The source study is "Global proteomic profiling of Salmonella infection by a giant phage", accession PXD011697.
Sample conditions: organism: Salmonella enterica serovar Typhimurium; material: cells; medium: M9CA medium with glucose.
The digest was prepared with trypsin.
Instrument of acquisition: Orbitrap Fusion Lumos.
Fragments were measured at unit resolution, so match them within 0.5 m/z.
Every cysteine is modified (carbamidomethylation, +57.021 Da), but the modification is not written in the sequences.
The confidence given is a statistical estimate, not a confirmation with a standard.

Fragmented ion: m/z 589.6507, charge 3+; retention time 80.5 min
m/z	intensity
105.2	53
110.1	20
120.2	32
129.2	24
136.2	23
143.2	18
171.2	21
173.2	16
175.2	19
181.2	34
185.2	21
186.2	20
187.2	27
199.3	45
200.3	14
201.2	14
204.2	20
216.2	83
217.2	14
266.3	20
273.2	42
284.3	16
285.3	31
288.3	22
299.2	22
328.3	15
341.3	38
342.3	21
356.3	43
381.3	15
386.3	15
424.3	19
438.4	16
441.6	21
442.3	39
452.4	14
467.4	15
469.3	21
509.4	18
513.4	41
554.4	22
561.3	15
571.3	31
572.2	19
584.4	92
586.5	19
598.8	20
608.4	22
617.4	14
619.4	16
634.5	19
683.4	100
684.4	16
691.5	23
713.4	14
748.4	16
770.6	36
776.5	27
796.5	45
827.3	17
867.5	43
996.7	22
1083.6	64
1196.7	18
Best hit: SQGLNALSEAIVAATHKG (prob. 99%)
Mods: none
Molecular formula: C75H127N23O26
Calculated monoisotopic mass: 1765.9323 Da
Precursor mass error: -1.1 ppm
Explained intensity: 51%
Backbone bonds with an ion: 15 of 17
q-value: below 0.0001
Precursor neutral mass: 1765.930 Da
Stretches of unproven order: S1-Q2, K17-G18
Ions assigned: 110.1: Imm-H, 171.2: y3++, 187.2: y2-NH3+, 204.2: y2+, 216.2: b2+, 273.2: b3+, 341.3: y3+, 386.3: b4+, 424.3: y4-H2O+, 442.3: y4+, 513.4: y5+, 571.3: b6+, 584.4: y6+, 598.8: y12++, 634.5: y13++, 683.4: y7+, 691.5: y14++, 748.4: y15++, 776.5: y16++, 796.5: y8+, 867.5: y9+, 996.7: y10+, 1083.6: y11+, 1196.7: y12+